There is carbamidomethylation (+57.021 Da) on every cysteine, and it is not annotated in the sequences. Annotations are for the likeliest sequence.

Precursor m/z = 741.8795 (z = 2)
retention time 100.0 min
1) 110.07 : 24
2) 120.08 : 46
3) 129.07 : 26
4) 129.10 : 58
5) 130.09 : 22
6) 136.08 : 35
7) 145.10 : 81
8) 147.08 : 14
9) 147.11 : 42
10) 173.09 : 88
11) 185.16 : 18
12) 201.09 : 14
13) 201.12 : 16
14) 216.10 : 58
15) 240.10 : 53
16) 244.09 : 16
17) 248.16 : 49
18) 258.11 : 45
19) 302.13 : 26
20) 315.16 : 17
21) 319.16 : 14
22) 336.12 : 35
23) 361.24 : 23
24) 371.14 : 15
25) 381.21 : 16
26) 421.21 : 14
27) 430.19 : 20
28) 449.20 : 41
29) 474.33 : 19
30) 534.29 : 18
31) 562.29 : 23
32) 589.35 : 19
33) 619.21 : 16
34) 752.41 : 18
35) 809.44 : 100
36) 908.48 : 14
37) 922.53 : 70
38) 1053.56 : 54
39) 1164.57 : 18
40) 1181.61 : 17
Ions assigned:
y1 +K	147.11
y2 +T	248.16
y3 +I	361.24
y4 +L	474.33
y5 +D	589.35
y6 +Y	752.41
y7 +G	809.44
y8 +L	922.53
y9 +M	1053.56
y10 +Q	1181.61
b2 +TA	173.09
b3 +E	302.13
b4 +Q	430.19
y1-H2O	129.10
y1-NH3	130.09
a2	145.10
AE internal	201.09
EQ-H2O internal	240.10
EQ internal	258.11
GYD internal	336.12
LGYD internal	449.20
imm. Y	136.08
Shortlist:
#1 TAEQMLGYDLITK, near certain, 99%
Mods: none
Formula: C65H107N15O22S
Monoisotopic mass: 1481.7436 Da
Explained intensity: 71%
Backbone bonds with an ion: 11 of 12
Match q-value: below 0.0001
Measured neutral mass: 1481.744 Da

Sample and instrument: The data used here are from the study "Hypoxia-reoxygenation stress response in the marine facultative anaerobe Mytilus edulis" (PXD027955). In terms of species, the sample is from Mytilus edulis. Sample details: material: digestive gland mitochondria; extract: phosphoprotein enrichment; treatment: normoxic control. Proteolysis was carried out with trypsin. The instrument used was Q Exactive.